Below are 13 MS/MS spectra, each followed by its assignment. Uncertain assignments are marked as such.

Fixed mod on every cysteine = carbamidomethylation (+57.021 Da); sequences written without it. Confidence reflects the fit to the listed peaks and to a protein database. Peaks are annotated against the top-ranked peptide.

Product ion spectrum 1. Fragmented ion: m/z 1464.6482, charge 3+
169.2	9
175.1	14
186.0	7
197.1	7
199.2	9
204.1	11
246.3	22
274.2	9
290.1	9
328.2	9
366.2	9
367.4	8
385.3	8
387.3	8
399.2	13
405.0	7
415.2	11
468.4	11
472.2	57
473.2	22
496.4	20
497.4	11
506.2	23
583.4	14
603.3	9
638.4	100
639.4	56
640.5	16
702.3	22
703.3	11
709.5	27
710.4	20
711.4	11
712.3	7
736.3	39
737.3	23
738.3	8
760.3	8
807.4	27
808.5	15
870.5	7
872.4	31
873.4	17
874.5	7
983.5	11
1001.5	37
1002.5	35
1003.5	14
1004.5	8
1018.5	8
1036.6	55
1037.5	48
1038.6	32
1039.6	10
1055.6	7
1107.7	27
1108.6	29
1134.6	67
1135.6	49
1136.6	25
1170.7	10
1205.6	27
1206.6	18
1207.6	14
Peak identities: no ion series assigned
First choice: unknown

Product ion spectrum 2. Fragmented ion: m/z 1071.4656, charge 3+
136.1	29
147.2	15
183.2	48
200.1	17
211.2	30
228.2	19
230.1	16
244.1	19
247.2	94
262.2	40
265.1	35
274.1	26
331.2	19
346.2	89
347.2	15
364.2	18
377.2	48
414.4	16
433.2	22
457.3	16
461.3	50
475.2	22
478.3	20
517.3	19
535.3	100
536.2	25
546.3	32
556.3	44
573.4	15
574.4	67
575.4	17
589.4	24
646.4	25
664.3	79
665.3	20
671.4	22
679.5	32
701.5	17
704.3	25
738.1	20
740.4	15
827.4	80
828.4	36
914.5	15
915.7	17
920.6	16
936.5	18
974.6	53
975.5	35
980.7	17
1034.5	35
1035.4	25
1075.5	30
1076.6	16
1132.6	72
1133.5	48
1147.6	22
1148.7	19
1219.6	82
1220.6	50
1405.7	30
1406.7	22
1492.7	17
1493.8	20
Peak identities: {"y1+ +K": 147.2, "y2+ +D": 262.2, "y3+ +D": 377.2, "y4+ +T": 478.3, "y5+ +G": 535.3, "y6+ +E": 664.3, "y7+ +Y": 827.4, "y7++": 414.4, "y8+ +F": 974.6, "y9+ +T": 1075.5, "y10+ +G": 1132.6, "y11+ +S": 1219.6, "y13+ +GE": 1405.7, "y14+ +S": 1492.7, "b2+ +YT": 265.1, "b3+ +V": 364.2, "b4+ +P": 461.3, "b5+ +L": 574.4, "b6+ +P": 671.4, "b9+ +S[Phospho]PV": 1034.5, "b13+": 1493.8, "y2-H2O+": 244.1, "y5-H2O+": 517.3, "y6-H2O+": 646.4, "b2-H2O+": 247.2, "b3-H2O+": 346.2, "b5-H2O+": 556.3, "b7-H3PO4+": 740.4, "b9-H3PO4+": 936.5, "a5+": 546.3, "Y immonium": 136.1, "y5+ isotope": 536.2, "b5+ isotope": 575.4, "y6+ isotope": 665.3, "y7+ isotope": 828.4, "y8+ isotope": 975.5, "b9+ isotope": 1035.4, "y9+ isotope": 1076.6, "y10+ isotope": 1133.5, "y11+ isotope": 1220.6, "y13+ isotope": 1406.7}
First choice: YTVPLPS[Phospho]PVQDSENLSGESGTFYEGTDDK, 70% or YTVPLPSPVQDS[Phospho]ENLSGESGTFYEGTDDK, 15% or YTVPLPSPVQDSENLS[Phospho]GESGTFYEGTDDK, 10%
Protein: Microtubule-associated protein 2 (MAP2, P11137)

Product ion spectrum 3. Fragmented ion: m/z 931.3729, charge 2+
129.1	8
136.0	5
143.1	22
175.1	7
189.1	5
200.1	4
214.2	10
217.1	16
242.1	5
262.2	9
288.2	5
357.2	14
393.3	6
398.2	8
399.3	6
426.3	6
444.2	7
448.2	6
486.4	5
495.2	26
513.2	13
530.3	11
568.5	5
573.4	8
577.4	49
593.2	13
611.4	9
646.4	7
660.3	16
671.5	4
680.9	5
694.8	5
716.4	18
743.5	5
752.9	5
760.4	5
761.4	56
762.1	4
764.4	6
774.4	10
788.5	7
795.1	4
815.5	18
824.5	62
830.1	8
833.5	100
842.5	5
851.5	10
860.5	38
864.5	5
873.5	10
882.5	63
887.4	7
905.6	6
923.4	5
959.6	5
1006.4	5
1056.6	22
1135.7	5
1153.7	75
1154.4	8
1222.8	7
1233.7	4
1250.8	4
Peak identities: {"y1+ +R": 175.1, "y2+ +S": 262.2, "y3+ +H": 399.3, "y4+ +S": 486.4, "y5+ +S": 573.4, "y6+ +S": 660.3, "y7+ +T": 761.4, "y8+ +V": 860.5, "y9+ +V": 959.6, "y10+ +P": 1056.6, "y11+ +P": 1153.7, "y11++": 577.4, "b2+ +SE": 217.1, "b3+ +A": 288.2, "y7-H2O+": 743.5, "y8-H2O+": 842.5, "y11-H2O+": 1135.7, "y12-H3PO4+": 1222.8, "y15-H3PO4++": 774.4, "b2-NH3+": 200.1, "b4-H3PO4+": 357.2, "b5-H3PO4+": 444.2, "a2+": 189.1, "p-H3PO4++": 882.5}
First choice: SEAS[Phospho]SS[Phospho]PPVVTSSSHSR, 65% or SEASS[Phospho]S[Phospho]PPVVTSSSHSR, 30%
Protein: Transcription factor SOX-2 (SOX2, P48431)

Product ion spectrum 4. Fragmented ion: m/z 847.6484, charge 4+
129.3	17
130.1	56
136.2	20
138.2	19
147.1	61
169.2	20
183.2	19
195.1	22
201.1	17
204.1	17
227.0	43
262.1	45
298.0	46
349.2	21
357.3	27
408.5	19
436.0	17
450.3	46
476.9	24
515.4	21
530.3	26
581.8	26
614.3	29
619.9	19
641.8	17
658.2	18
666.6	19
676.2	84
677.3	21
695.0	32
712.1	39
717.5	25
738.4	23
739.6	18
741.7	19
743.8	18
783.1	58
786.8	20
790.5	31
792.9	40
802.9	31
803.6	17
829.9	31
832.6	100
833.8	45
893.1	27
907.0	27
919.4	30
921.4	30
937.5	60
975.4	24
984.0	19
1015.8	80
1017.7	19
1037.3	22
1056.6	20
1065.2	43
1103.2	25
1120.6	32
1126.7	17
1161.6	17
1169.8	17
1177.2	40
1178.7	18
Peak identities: {"y1+ +Q": 147.1, "y2+ +D": 262.1, "y3+ +S": 349.2, "y4+ +T": 450.3, "y6+ +PE": 676.2, "y7+ +N": 790.5, "y8+ +E": 919.4, "y10+ +EI": 1161.6, "b5+": 515.4, "b6+ +V": 614.3, "b9++ +KPL": 476.9, "b15++": 783.1, "b16++ +V": 832.6, "b18++ +PL": 937.5, "b22++": 1178.7, "y1-NH3+": 130.1, "b20-H3PO4++": 1015.8, "y6+ isotope": 677.3}
First choice: KSPSDVKPLPSPDTDVPLSS[Phospho]VEIENPETSDQ, 45% or KSPSDVKPLPSPDTDVPLS[Phospho]SVEIENPETSDQ, 45% or KSPSDVKPLPS[Phospho]PDTDVPLSSVEIENPETSDQ, 5%
Protein: Glycophorin-A (GYPA, P02724)

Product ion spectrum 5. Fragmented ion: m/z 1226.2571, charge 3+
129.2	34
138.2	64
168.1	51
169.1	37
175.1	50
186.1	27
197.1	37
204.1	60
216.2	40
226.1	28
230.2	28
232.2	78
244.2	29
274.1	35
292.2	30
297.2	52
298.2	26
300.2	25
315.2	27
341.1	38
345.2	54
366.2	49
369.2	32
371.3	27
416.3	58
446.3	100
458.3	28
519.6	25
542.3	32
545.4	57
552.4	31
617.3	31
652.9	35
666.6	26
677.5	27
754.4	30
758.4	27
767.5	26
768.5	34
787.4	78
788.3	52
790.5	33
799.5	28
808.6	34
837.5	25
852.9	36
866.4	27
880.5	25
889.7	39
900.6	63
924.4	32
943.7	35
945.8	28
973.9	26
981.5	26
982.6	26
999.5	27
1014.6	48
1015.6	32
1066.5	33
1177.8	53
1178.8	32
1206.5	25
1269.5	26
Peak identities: no ion series assigned
First choice: none found

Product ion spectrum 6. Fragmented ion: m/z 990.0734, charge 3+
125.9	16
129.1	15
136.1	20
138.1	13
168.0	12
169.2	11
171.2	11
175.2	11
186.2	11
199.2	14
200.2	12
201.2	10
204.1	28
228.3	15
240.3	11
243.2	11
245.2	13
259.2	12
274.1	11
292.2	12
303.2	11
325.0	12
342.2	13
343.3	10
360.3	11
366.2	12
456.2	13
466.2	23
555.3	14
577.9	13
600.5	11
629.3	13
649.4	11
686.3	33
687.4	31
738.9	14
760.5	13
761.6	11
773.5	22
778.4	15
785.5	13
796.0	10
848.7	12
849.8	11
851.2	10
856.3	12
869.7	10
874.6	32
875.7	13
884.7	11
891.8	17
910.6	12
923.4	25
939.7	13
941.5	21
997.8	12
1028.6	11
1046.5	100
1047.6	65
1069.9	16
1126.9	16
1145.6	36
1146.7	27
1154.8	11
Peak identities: {"y1+ +R": 175.2, "y2+ +Q": 303.2, "y3+ +Y": 466.2, "y4+ +Y": 629.3, "y5+ +G": 686.3, "y6+ +S": 773.5, "y7+ +T": 874.6, "y9+ +GD": 1046.5, "y10+ +V": 1145.6, "b2+ +QV": 228.3, "b5+ +YEE": 649.4, "b6+ +E": 778.4, "b6-H2O+": 760.5, "b7-H2O+": 923.4, "b7+ or b17-H3PO4++": 941.5, "Y immonium": 136.1, "y7+ isotope": 875.7, "y9+ isotope": 1047.6, "y10+ isotope": 1146.7}
First choice: QVYEEEYGSS[Phospho]LEDDVVGDTSGYYQR, 50% or QVYEEEYGS[Phospho]SLEDDVVGDTSGYYQR, 50%
Protein: Annexin A5 (ANXA5, P08758)

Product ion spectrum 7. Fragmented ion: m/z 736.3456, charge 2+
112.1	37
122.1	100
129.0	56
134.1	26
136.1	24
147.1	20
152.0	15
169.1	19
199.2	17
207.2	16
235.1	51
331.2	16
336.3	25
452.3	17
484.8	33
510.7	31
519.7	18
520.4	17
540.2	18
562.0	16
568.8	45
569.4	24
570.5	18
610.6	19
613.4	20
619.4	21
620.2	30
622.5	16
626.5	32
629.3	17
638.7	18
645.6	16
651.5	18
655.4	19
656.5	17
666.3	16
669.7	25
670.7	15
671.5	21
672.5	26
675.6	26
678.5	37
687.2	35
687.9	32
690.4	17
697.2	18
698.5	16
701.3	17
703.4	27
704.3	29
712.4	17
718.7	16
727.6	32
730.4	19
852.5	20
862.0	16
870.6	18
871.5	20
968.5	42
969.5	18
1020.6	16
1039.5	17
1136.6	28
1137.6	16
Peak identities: {"y1+ +K": 147.1, "y3+ +PS": 331.2, "y8+": 871.5, "y9+ +P": 968.5, "y9++": 484.8, "y10+ +A": 1039.5, "y11+ +P": 1136.6, "y11++": 568.8, "y12++ +T": 619.4, "b2+ +YA": 235.1, "b3+ +T": 336.3, "y1-H2O+": 129.0, "a2+": 207.2, "y9-H3PO4+ or b9-NH3+": 870.6, "p-H3PO4++": 687.2, "p-H2O++": 727.6, "y9+ isotope": 969.5, "y11+ isotope": 1137.6}
First choice: YATPAPSAKSS[Phospho]PSK, 55% or YATPAPSAKS[Phospho]SPSK, 25% or YATPAPS[Phospho]AKSSPSK, 15%
Protein: Dihydropyrimidinase-related protein 1 (CRMP1, Q14194)

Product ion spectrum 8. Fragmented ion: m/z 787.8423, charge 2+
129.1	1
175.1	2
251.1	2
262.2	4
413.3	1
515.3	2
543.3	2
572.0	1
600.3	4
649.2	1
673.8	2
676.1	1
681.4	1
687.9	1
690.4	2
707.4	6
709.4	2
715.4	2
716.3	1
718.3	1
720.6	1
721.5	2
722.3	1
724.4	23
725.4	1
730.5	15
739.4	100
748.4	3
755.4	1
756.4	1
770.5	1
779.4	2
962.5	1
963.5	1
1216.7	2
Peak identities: no ion series assigned
First choice: no confident match

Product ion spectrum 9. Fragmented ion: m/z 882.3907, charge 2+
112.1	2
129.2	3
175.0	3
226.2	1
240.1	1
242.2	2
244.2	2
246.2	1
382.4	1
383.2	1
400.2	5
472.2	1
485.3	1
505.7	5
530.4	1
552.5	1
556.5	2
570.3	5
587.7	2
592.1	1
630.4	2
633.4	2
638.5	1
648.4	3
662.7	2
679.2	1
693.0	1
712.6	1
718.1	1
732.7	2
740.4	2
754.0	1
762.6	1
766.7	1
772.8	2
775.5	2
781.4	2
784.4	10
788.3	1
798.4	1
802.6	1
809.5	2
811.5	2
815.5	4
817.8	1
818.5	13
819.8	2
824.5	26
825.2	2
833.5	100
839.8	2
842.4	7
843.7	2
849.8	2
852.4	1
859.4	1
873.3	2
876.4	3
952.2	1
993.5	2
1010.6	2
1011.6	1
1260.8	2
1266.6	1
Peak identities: {"y1+ +R": 175.0, "y4+ +PGA": 400.2, "y11++": 505.7, "y12++ +E": 570.3, "y16++": 818.5, "b2+ +AG": 129.2, "b3+ +L": 242.2, "b8+": 811.5, "y11-NH3+": 993.5, "y14-H3PO4++": 648.4, "y16-H2O++": 809.5, "b14-H3PO4+": 1266.6, "p-H3PO4++": 833.5}
First choice: AGLESS[Phospho]EGGGGPERPGAR, 55% or AGLES[Phospho]SEGGGGPERPGAR, 40%
Protein: Stearoyl-CoA desaturase 5 (SCD5, Q86SK9)

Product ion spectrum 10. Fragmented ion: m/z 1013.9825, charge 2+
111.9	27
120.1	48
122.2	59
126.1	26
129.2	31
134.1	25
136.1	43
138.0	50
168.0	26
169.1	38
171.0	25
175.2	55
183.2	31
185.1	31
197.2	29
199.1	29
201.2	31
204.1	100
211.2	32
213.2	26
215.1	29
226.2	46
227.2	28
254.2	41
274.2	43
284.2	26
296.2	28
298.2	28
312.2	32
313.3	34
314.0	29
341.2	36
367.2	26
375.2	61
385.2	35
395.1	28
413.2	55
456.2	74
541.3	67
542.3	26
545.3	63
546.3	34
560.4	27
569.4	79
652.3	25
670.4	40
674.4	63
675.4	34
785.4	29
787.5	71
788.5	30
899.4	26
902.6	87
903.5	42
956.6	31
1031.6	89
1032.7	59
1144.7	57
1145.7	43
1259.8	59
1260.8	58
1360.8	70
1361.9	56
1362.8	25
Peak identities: {"y1+ +R": 175.2, "y2+ +V": 274.2, "y3+ +T": 375.2, "y5+ +GL": 545.3, "y6+ +E": 674.4, "y7+ +I": 787.5, "y8+ +D": 902.6, "y9+ +E": 1031.6, "y10+ +L": 1144.7, "y11+ +D": 1259.8, "y12+ +T": 1360.8, "b3-H2O+": 254.2, "b4-H3PO4+": 341.2, "b5-H3PO4+": 456.2, "b6-H3PO4+": 569.4, "b7-H3PO4+": 670.4, "b8-H3PO4+": 785.4, "y6+ isotope": 675.4, "y7+ isotope": 788.5, "y8+ isotope": 903.5, "y9+ isotope": 1032.7, "y10+ isotope": 1145.7, "y11+ isotope": 1260.8, "y12+ isotope": 1361.9}
First choice: ASLS[Phospho]DLTDLEDIEGLTVR, 55% or AS[Phospho]LSDLTDLEDIEGLTVR, 45%
Protein: E3 ubiquitin-protein ligase rififylin (RFFL, Q8WZ73)

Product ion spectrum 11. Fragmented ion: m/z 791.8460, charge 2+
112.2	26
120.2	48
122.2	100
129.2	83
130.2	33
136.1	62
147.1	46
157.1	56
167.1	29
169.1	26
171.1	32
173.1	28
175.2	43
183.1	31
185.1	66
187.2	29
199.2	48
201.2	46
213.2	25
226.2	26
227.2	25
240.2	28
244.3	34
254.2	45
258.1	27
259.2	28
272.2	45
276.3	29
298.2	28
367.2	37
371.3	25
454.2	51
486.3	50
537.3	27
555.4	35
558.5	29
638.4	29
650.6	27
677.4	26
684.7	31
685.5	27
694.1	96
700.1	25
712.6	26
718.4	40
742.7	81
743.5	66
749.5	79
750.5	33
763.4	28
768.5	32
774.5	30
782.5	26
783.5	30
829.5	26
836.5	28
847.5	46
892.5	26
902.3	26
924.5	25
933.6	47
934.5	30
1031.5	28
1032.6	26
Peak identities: {"y1+ +K": 147.1, "y2+ +E": 276.3, "y4+ +PL": 486.3, "y7+ +PPS[Phospho]": 847.5, "y8+ +S": 934.5, "y9+ +P": 1031.5, "y12++ +SLS[Phospho]": 700.1, "b2+ +SP": 185.1, "b3+ +S": 272.2, "y1-H2O+": 129.2, "y2-H2O+": 258.1, "y2-NH3+": 259.2, "y3-H2O+": 371.3, "y5-H3PO4+": 555.4, "y7-H3PO4+": 749.5, "y7-H2O+": 829.5, "y8-H3PO4+": 836.5, "y9-H3PO4+": 933.6, "b2-H2O+": 167.1, "b3-H2O+": 254.2, "b4-H2O+": 367.2, "b5-H3PO4+": 454.2, "b7-H3PO4+": 638.4, "a2+": 157.1, "a3+": 244.3, "p-H3PO4++": 742.7, "y7-H3PO4+ isotope": 750.5}
First choice: SPSLS[Phospho]PSPPS[Phospho]PLEK, 90% or SPS[Phospho]LSPSPPS[Phospho]PLEK, 5%
Modifications: phosphorylation on S5 and phosphorylation on S10
Protein: Microtubule-associated protein 1B (MAP1B, P46821)

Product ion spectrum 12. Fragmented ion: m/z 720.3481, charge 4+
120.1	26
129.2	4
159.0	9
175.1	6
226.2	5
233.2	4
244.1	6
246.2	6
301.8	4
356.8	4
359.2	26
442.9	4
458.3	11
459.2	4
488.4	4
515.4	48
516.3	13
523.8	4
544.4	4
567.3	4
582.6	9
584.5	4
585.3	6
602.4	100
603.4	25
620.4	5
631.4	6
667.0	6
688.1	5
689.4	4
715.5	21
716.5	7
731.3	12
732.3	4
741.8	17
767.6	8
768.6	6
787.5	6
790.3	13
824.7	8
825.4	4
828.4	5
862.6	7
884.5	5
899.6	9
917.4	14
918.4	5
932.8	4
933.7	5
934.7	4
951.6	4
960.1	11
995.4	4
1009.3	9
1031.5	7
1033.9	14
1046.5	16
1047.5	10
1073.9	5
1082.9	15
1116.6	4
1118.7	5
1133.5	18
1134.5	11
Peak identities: {"y1+ +R": 175.1, "y2+ +A": 246.2, "y4+ +VI": 458.3, "y5+ +G": 515.4, "y6+ +S": 602.4, "y7+ +I": 715.5, "y8+ +F": 862.6, "y14++": 741.8, "b2+ +DK": 244.1, "b6+": 731.3, "b7+ +W": 917.4, "b8+ +E": 1046.5, "b8++": 523.8, "b9++ +S": 567.3, "b17++": 1009.3, "b18++ +F": 1082.9, "y16-H3PO4++": 824.7, "y18-H3PO4++": 932.8, "b2-H2O+": 226.2, "b17-H3PO4++": 960.1, "b18-H3PO4++": 1033.9, "b3+ or y3+": 359.2, "b9+ or b20-H3PO4++": 1133.5, "F immonium": 120.1, "W immonium": 159.0, "y5+ isotope": 516.3, "y6+ isotope": 603.4, "y7+ isotope": 716.5, "b6+ isotope": 732.3, "b7+ isotope": 918.4, "b8+ isotope": 1047.5}
First choice: DKDDQEWESPS[Phospho]PPKPTVFISGVIAR, 65% or DKDDQEWESPSPPKPT[Phospho]VFISGVIAR, 30%
Protein: Death-associated protein 1 (DAP, P51397)

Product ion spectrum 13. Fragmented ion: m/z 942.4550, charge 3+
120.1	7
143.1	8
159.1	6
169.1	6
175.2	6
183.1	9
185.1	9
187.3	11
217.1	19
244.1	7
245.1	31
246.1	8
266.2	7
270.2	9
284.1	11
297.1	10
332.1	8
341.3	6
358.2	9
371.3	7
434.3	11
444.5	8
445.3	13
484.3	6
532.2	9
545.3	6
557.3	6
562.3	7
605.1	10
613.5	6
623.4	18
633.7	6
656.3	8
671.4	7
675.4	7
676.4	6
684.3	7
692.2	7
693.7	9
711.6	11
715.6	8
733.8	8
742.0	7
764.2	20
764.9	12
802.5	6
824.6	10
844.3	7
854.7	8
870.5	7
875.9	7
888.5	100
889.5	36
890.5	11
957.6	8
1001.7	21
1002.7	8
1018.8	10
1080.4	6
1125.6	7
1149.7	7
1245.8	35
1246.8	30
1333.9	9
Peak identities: no ion series assigned
First choice: no confident match

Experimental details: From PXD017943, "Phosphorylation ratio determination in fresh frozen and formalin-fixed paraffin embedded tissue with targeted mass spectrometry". Taxon: Homo sapiens. The spectra were recorded on Orbitrap Fusion Lumos. MS2 resolution: low (0.5 m/z tolerance).